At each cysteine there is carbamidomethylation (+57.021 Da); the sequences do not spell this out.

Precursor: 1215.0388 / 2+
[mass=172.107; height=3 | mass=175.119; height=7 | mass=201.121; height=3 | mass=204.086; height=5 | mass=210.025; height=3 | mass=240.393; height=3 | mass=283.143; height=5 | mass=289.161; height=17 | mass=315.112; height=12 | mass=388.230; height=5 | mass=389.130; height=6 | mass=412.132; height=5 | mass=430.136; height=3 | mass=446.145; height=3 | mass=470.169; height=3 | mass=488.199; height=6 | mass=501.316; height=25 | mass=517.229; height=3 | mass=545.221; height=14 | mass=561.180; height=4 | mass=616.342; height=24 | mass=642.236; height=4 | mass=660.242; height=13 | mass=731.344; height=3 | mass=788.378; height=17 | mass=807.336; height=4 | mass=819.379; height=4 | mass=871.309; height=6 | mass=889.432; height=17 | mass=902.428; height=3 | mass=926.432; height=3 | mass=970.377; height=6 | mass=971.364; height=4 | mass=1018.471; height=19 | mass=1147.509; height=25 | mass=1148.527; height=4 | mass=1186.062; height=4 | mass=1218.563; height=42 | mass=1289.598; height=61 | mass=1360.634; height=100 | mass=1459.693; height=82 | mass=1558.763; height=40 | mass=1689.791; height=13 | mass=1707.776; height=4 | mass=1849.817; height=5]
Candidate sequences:
  YFDGPCMVVAAAEETGDDLVGGR [0.99]
PTMs: only the fixed ones; Elemental formula: C103H157N27O37S2; Monoisotopic mass: 2428.0675 Da; Precursor mass error: -1.8 ppm; Explained intensity: 84%; Bonds covered: 16 of 22; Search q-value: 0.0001; Stretches of unproven order: Y1-P5, G16-D17
Annotated peaks:
[mass=172.107; height=3; label=n/a | mass=175.119; height=7; label=y1 | mass=201.121; height=3; label=n/a | mass=204.086; height=5; label=n/a | mass=210.025; height=3; label=n/a | mass=240.393; height=3; label=n/a | mass=283.143; height=5; label=a2 | mass=289.161; height=17; label=y3 | mass=315.112; height=12; label=internal GPC | mass=388.230; height=5; label=y4 | mass=389.130; height=6; label=internal PCM | mass=412.132; height=5; label=n/a | mass=430.136; height=3; label=internal DGPC | mass=446.145; height=3; label=n/a | mass=470.169; height=3; label=n/a | mass=488.199; height=6; label=internal PCMV | mass=501.316; height=25; label=y5 | mass=517.229; height=3; label=n/a | mass=545.221; height=14; label=n/a | mass=561.180; height=4; label=n/a | mass=616.342; height=24; label=y6 | mass=642.236; height=4; label=n/a | mass=660.242; height=13; label=n/a | mass=731.344; height=3; label=n/a | mass=788.378; height=17; label=y8 | mass=807.336; height=4; label=n/a | mass=819.379; height=4; label=n/a | mass=871.309; height=6; label=b7 | mass=889.432; height=17; label=y9 | mass=902.428; height=3; label=n/a | mass=926.432; height=3; label=n/a | mass=970.377; height=6; label=b8 | mass=971.364; height=4; label=n/a | mass=1018.471; height=19; label=y10 | mass=1147.509; height=25; label=y11 | mass=1148.527; height=4; label=n/a | mass=1186.062; height=4; label=n/a | mass=1218.563; height=42; label=y12 | mass=1289.598; height=61; label=y13 | mass=1360.634; height=100; label=y14 | mass=1459.693; height=82; label=y15 | mass=1558.763; height=40; label=y16 | mass=1689.791; height=13; label=y17 | mass=1707.776; height=4; label=n/a | mass=1849.817; height=5; label=y18]

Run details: Proteolysis: trypsin. Analysis was carried out on Q Exactive HF.